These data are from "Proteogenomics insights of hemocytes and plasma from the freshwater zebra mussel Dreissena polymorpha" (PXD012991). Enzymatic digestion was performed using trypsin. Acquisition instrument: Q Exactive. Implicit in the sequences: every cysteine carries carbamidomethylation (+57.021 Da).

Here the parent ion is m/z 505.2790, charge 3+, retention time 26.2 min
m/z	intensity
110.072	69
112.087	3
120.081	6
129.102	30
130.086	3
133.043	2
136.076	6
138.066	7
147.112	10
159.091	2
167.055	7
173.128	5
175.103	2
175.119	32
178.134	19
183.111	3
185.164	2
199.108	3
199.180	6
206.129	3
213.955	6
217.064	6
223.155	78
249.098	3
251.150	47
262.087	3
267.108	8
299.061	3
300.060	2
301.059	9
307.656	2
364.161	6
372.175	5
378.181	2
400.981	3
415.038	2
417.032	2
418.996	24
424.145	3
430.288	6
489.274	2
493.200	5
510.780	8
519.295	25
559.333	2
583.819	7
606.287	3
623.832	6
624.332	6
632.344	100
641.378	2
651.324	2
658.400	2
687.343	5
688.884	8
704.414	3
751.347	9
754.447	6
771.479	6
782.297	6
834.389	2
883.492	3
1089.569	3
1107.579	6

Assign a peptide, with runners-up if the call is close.
HLPEHELVEVRR
Certainty: 0.99

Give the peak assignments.
mz,ion
632.344,y10++
223.155,a2
110.072,immonium H
251.150,b2
175.119,y1
519.295,y8++
688.884,y11++
510.780,y8-NH3++
267.108,int(EH)
583.819,y9++
771.479,y6
430.288,y3
624.332,y10-NH3++ M+1
623.832,y10-NH3++
364.161,int(PEH)
372.175,b6++
493.200,int(PEHE)
606.287,int(PEHEL)
883.492,y7-NH3
112.087,immonium R-NH3
249.098,int(EH-H2O)
307.656,b5++
641.378,y5-NH3
658.400,y5
559.333,y4

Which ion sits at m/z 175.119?
The signal at m/z 175.119 corresponds to y1, namely the last residue (R), charge 1+.

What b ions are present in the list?
b2, b5 and b6.

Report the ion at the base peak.
The peak at m/z 632.344 comes from y10++, that is, the last 10 residues (PEHELVEVRR), charge 2+.